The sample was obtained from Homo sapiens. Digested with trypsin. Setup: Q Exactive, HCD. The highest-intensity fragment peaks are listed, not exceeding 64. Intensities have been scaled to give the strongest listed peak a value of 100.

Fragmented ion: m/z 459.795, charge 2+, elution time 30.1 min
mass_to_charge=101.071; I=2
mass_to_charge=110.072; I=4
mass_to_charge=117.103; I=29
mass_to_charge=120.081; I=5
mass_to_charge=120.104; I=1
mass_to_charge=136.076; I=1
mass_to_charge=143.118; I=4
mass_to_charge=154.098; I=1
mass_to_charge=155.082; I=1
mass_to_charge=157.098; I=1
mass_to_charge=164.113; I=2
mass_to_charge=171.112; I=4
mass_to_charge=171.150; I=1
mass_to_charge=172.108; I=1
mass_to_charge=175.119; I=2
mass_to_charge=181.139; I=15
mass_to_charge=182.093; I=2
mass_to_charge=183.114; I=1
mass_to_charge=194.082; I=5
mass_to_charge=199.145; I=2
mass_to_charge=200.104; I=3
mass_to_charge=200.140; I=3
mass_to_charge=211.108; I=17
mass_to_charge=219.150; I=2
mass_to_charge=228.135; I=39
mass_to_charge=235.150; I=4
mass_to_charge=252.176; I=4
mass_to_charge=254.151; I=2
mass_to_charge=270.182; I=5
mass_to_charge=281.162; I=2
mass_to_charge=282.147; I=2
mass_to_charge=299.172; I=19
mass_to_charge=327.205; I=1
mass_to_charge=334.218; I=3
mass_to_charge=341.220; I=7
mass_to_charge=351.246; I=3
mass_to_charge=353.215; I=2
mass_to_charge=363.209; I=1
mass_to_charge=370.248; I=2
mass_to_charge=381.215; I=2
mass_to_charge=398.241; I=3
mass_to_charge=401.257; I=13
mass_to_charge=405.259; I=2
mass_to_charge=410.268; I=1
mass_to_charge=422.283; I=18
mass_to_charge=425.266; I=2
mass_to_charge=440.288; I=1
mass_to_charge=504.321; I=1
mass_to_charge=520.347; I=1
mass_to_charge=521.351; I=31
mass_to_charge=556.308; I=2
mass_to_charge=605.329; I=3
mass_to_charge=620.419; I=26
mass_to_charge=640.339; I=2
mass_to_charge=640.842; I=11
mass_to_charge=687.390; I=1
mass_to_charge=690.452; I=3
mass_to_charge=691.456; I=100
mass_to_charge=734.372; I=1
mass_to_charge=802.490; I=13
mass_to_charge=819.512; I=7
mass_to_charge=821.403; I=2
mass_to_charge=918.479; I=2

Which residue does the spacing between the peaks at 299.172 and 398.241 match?
Delta = 99.069; match: valine (V) (residue mass 99.068).

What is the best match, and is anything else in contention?
1) VQAVVAVAR(+6.02) [99%]

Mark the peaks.
y7 691.46, b2 228.14, y5 521.35, y6 620.42, b3 299.17, y4 422.28, b2-NH3 211.11, y1 181.14, y8-NH3 802.49, int(AVVA) 341.22, y8 819.51, int(AVV) 270.18, int(AV) 171.11, y2 252.18, y2-NH3 235.15, int(AV-CO) 143.12, y3 351.25, a2 200.14, y3-NH3 334.22, b4 398.24, int(QA) 200.10, b4-NH3 381.22, b3-NH3 282.15, imm. Q 101.07, b3-H2O 281.16, y1-NH3 164.11, a4 370.25, y4-NH3 405.26, int(VV) 199.15, int(QA-CO) 172.11, y5-NH3 504.32, int(VV-CO) 171.15

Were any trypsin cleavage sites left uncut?
No site was missed.

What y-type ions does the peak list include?
y1, y2, y3, y4, y5, y6, y7 and y8.